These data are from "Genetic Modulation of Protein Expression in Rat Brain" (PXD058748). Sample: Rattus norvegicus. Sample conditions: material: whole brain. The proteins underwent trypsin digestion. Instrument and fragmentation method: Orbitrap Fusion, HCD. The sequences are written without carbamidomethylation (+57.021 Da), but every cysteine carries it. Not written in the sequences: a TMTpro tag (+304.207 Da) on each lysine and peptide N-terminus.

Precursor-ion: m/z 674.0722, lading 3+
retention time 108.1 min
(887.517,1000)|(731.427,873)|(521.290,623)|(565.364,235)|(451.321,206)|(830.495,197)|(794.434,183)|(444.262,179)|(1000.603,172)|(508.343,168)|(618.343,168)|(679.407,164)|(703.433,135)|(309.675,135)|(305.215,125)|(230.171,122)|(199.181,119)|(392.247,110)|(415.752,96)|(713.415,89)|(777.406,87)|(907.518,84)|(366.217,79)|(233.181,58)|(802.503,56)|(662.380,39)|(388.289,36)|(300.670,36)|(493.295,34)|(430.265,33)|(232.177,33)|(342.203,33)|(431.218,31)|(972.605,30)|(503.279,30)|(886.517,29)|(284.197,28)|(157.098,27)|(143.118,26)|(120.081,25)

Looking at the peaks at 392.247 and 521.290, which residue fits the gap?
Here the gap is 129.043, a match for glutamate (E) with its residue mass of 129.043.

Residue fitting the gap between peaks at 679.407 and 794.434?
Measured gap 115.027 versus residue mass 115.027: a match to aspartate (D).

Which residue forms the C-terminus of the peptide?
The residue is lysine (K).

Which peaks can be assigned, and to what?
int(VG) 157.098, int(GII) 284.197, intact tag 305.215, int(ILD) 342.203, b1+ 392.247, y1+ 451.321, a2+ 493.295, b2-H2O+ 503.279, y2+ 508.343, b2+ 521.290, y3+ 565.364, b3+ 618.343, y4-NH3+ 662.380, y4+ 679.407, a4+ 703.433, b4-H2O+ 713.415, b4+ 731.427, y5-NH3+ 777.406, y5+ 794.434, a5+ 802.503, b5+ 830.495, b6+ 887.517, y6+ 907.518, a7+ 972.605, b7+ 1000.603

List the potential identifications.
SEPLVGIILDNGGK - confident, 99%

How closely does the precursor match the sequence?
theoretical_mz=674.0693; error=+4.3 ppm.

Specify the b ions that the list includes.
b1, b2, b3, b4, b5, b6 and b7.

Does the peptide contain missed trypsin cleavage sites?
None present.

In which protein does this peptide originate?
Collagen alpha-1(XIV) chain (Col14a1, A6HRH1), residues 1311 to 1324 (other genes whose proteins hold it: 1).